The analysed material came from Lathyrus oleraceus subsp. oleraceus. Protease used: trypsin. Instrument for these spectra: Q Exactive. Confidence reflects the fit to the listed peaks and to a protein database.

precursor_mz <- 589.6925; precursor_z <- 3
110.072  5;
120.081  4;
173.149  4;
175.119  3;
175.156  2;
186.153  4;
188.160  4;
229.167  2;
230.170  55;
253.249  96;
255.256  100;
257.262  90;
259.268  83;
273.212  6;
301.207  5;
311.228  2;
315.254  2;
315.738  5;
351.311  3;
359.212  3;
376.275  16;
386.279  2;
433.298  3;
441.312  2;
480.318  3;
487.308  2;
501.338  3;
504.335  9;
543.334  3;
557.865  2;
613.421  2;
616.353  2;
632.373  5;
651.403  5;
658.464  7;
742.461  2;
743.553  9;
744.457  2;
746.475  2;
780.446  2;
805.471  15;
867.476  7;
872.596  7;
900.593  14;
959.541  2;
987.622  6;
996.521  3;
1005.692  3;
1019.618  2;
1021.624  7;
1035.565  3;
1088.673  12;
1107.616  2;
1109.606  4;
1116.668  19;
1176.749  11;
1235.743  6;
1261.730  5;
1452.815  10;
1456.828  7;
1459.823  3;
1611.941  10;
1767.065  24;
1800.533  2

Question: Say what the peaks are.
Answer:
m/z 376.275: y1+
m/z 504.335: y2+
m/z 651.403: y3+
m/z 780.446: y4+
m/z 867.476: y5+
m/z 996.521: y6+
m/z 1109.606: y7+
m/z 301.207: b1+
m/z 658.464: b2+
m/z 386.279: b3++
m/z 900.593: b4+
m/z 987.622: b5+
m/z 1116.668: b6+
m/z 632.373: b7++
m/z 487.308: y2-NH3+
m/z 273.212: a1+
m/z 743.553: a3+
m/z 872.596: a4+
m/z 1088.673: a6+
m/z 1767.065: parent+
m/z 120.081: imm F
m/z 230.170: whole tag

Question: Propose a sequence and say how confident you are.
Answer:
- (+229.16)-AK(+229.16)LESEFQK(+229.16) (confidence 99%)

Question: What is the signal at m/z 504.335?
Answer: m/z 504.335, ion y2+, the last 2 residues (QK), charge 1+.

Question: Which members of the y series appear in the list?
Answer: y1, y2, y3, y4, y5, y6 and y7.

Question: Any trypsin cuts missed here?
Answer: The enzyme failed to cut after K2, giving a count of 1.